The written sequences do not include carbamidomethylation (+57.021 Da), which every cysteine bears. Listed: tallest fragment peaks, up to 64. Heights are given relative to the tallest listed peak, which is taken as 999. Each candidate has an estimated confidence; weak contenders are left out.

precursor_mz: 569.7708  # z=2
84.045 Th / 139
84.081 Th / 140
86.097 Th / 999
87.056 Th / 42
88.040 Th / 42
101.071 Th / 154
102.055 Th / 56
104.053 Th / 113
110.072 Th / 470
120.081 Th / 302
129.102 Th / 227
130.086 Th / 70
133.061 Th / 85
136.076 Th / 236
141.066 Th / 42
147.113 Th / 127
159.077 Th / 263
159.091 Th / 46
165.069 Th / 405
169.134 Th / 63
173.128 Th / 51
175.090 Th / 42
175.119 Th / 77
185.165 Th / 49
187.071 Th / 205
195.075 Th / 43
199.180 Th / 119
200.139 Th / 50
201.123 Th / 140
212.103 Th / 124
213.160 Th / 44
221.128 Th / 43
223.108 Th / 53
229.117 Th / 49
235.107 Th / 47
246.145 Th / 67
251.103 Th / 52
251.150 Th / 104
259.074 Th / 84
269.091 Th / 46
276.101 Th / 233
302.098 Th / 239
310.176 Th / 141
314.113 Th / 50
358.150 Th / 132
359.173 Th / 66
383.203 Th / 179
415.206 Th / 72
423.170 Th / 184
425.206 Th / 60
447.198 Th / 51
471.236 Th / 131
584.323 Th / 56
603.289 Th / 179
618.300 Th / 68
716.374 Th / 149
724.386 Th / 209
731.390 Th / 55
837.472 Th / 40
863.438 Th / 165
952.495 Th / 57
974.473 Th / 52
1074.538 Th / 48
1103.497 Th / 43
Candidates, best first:
* M(+15.99)QFLGYHLN (confidence 99%)
Molecular formula: C52H75N13O14S | Calculated monoisotopic mass: 1137.5277 Da | Intensity explained: 55% | Protein: Vitellogenin (NEMVEDRAFT_v1g205229, A7S177) | Organism: Nematostella vectensis | Cleavage: one end was not made by the enzyme
Fragment annotation:
84.045 Th / 139 "imm. Q-NH3"
84.081 Th / 140 "?"
86.097 Th / 999 "imm. L/I"
87.056 Th / 42 "imm. N"
88.040 Th / 42 "?"
101.071 Th / 154 "imm. Q"
102.055 Th / 56 "?"
104.053 Th / 113 "imm. M"
110.072 Th / 470 "imm. H"
120.081 Th / 302 "imm. F"
129.102 Th / 227 "?"
130.086 Th / 70 "?"
133.061 Th / 85 "y(1)"
136.076 Th / 236 "imm. Y"
141.066 Th / 42 "?"
147.113 Th / 127 "?"
159.077 Th / 263 "?"
159.091 Th / 46 "?"
165.069 Th / 405 "?"
169.134 Th / 63 "?"
173.128 Th / 51 "?"
175.090 Th / 42 "?"
175.119 Th / 77 "?"
185.165 Th / 49 "?"
187.071 Th / 205 "?"
195.075 Th / 43 "?"
199.180 Th / 119 "?"
200.139 Th / 50 "?"
201.123 Th / 140 "?"
212.103 Th / 124 "b(2)-CH4SO"
213.160 Th / 44 "?"
221.128 Th / 43 "?"
223.108 Th / 53 "?"
229.117 Th / 49 "y(2)-NH3"
235.107 Th / 47 "?"
246.145 Th / 67 "y(2)"
251.103 Th / 52 "?"
251.150 Th / 104 "int HL"
259.074 Th / 84 "b(2)-NH3"
269.091 Th / 46 "?"
276.101 Th / 233 "b(2)"
302.098 Th / 239 "?"
310.176 Th / 141 "?"
314.113 Th / 50 "?"
358.150 Th / 132 "int GYH"
359.173 Th / 66 "b(3)-CH4SO"
383.203 Th / 179 "y(3)"
415.206 Th / 72 "?"
423.170 Th / 184 "b(3)"
425.206 Th / 60 "?"
447.198 Th / 51 "b(7)^2+"
471.236 Th / 131 "int LGYH"
584.323 Th / 56 "?"
603.289 Th / 179 "y(5)"
618.300 Th / 68 "?"
716.374 Th / 149 "y(6)"
724.386 Th / 209 "?"
731.390 Th / 55 "?"
837.472 Th / 40 "?"
863.438 Th / 165 "y(7)"
952.495 Th / 57 "?"
974.473 Th / 52 "y(8)-NH3"
1074.538 Th / 48 "?"
1103.497 Th / 43 "?"

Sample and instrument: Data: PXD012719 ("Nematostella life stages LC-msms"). The sample was prepared from Nematostella vectensis. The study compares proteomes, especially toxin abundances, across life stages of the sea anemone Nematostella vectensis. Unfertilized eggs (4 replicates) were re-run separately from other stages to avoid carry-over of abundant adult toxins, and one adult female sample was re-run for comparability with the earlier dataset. The proteins had been digested by trypsin. Mass spectrometer: Q Exactive. Fragment peaks have been charge-reduced to 1+ wherever their charge could be determined.